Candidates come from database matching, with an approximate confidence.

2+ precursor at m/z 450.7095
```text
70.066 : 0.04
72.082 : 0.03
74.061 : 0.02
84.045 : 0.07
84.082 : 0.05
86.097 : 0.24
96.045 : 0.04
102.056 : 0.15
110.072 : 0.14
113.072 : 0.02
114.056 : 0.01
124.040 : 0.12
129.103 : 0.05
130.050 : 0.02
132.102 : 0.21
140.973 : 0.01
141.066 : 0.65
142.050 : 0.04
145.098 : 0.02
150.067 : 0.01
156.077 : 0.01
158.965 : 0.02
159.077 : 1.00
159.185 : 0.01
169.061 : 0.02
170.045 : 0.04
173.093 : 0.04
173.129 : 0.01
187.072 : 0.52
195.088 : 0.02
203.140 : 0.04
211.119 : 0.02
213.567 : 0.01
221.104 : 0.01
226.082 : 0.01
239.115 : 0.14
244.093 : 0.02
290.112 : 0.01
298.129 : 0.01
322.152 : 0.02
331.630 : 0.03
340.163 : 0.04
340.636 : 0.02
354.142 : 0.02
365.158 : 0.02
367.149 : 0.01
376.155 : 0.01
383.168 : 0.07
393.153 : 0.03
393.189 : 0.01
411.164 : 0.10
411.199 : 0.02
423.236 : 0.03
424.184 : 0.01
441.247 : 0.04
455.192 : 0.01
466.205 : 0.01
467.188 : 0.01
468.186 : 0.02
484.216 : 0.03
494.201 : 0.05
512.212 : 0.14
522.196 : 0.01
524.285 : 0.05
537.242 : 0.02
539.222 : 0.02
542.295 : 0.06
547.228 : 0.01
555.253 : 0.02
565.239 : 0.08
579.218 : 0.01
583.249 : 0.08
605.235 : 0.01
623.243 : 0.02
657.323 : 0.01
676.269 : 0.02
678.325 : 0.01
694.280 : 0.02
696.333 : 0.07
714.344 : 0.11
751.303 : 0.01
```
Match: GEGDTHTAL (99%)
Molecular formula: C36H57N11O16
Calculated monoisotopic mass: 899.3985 Da
Mass error: +6.6 ppm
Matched intensity: 62%
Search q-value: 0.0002
Source protein: DDB1- and CUL4-associated factor 11 (DCAF11, Q8TEB1)
Protein positions: 249-257
Species: Homo sapiens
Neutral mass: 899.404 Da
Annotated peaks: 74.061 imm(T) | 84.045 imm(E-H2O) | 86.097 imm(L/I) | 102.056 imm(E) | 110.072 imm(H) | 132.102 y_1+ | 145.098 int TA-CO | 159.077 a_2+ | 169.061 b_2-H2O+ | 173.093 int TA | 187.072 b_2+ | 203.140 y_2+ | 211.119 int TH-CO | 221.104 int TH-H2O | 226.082 b_3-H2O+ | 239.115 int TH | 244.093 b_3+ | 290.112 b_6-H2O++ | 322.152 int THT-H2O | 340.163 int THT | 340.636 b_7-H2O++ | 354.142 int DTH | 376.155 b_8-H2O++ | 411.164 int GDTH | 411.199 int THTA | 423.236 y_4-H2O+ | 441.247 y_4+ | 455.192 int DTHT | 524.285 y_5-H2O+ | 542.295 y_5+ | 579.218 b_6-H2O+ | 657.323 y_6+ | 696.333 y_7-H2O+ | 714.344 y_7+ | 751.303 b_8-H2O+

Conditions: Sample species: Homo sapiens. Experimental condition: strain: HAP1; material: cultured cells; extract: HLA class I immunopeptides (W6/32 immunoprecipitation). Which protease was used? None; the peptides were measured undigested. Instrument used: Q Exactive HF. Fragmentation used: HCD.